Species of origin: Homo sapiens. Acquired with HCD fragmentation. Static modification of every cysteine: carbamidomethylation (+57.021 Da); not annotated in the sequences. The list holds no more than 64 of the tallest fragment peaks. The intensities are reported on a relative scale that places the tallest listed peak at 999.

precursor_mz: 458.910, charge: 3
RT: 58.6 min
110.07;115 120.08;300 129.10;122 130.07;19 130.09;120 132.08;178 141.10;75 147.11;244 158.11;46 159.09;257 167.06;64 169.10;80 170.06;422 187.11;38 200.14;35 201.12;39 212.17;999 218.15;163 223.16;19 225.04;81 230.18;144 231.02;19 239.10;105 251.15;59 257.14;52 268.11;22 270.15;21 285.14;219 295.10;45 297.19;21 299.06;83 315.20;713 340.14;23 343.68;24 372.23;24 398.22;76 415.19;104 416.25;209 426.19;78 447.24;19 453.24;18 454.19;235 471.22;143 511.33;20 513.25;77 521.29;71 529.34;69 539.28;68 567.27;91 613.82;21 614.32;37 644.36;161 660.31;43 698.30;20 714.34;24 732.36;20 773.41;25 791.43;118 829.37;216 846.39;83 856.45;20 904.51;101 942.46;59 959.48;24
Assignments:
  147.11 y1
  218.15 y2
  315.20 y3
  158.11 y3++
  416.25 y4
  529.34 y5
  644.36 y6
  791.43 y7
  904.51 y8
  521.29 y9++
  471.22 b3
  846.39 b6
  959.48 b7
  129.10 y1-H2O
  130.09 y1-NH3
  200.14 y2-H2O
  201.12 y2-NH3
  297.19 y3-H2O
  511.33 y5-H2O
  453.24 parent-NH3+++
  141.10 int. PA-CO
  169.10 int. PA
  223.16 int. HL-CO
  251.15 int. HL
  257.14 int. FH-CO
  270.15 int. TPA
  285.14 int. FH
  398.22 int. FHL
  513.25 int. HLFD
  110.07 immonium H
  120.08 immonium F
  159.09 immonium W
Top candidate: WFHLFDLTPAK
Estimated confidence: fairly high
PTMs: none | Molecular formula: C69H95N15O15 | Monoisotopic mass: 1373.7132 Da | Intensity explained: 53% | Organism: Homo sapiens | Order not shown by the fragments: W1-F2